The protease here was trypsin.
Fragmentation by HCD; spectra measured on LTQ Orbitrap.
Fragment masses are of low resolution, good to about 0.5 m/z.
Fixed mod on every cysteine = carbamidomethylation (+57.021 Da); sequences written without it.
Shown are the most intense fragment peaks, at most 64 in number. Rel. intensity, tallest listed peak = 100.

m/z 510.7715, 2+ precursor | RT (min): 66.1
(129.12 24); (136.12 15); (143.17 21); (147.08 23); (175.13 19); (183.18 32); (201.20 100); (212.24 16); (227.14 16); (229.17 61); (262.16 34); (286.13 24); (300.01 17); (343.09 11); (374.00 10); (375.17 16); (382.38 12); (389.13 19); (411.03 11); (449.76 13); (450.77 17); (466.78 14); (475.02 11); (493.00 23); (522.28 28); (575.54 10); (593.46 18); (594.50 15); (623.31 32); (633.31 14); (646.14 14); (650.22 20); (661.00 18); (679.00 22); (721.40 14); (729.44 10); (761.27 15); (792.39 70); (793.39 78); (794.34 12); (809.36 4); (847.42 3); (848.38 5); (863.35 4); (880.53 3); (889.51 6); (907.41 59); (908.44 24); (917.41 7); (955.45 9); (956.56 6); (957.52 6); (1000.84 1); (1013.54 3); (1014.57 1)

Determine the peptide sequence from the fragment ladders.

Precursor m/z 510.7715 at 2+ works out to 1019.528 Da neutral mass.

y ladder, read from the C-terminal end, beginning with water plus a proton (19.018):
y1 147.08: +128.06 = K/Q
y2 262.16: +115.08 = D
y3 375.17: +113.01 = L/I
y4 522.28: +147.11 = F
y5 650.22: +127.94 = K/Q
y6 721.40: +71.18 = A
y7 792.39: +70.99 = A
y8 907.41: +115.02 = D
From the end of the y ladder to the whole peptide (MH+): 113.13 = L/I

Take a proton (1.007) as the start and read the b series from the N-terminus:
b2 229.17: +228.16 = a gap that may be D + L/I, or E + V, or M + P, or N + N (this step gives no order)
b3 300.01: +70.84 = A
b? 646.14: +346.13 = a gap that may be C(+57.02) + W (this step gives no order)
Difference between MH+ less water and the last b ion: 356.39 = a stretch of undetermined residues

We match the spectrum to LDAAQFIDK, calculated mass 1019.529 Da. The masses do not tell L from I or K from Q, so that choice is not read from the ladders.

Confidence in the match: confident
Peak assignments:
- y1, 147.08
- y2, 262.16
- y3, 375.17
- y4, 522.28
- y5, 650.22
- y6, 721.40
- y7, 792.39
- y8, 907.41
- b2, 229.17
- b3, 300.01
- b6, 646.14
- y1-H2O, 129.12
- y5-NH3, 633.31
- y8-H2O, 889.51
- a2, 201.20
- y8 isotope, 908.44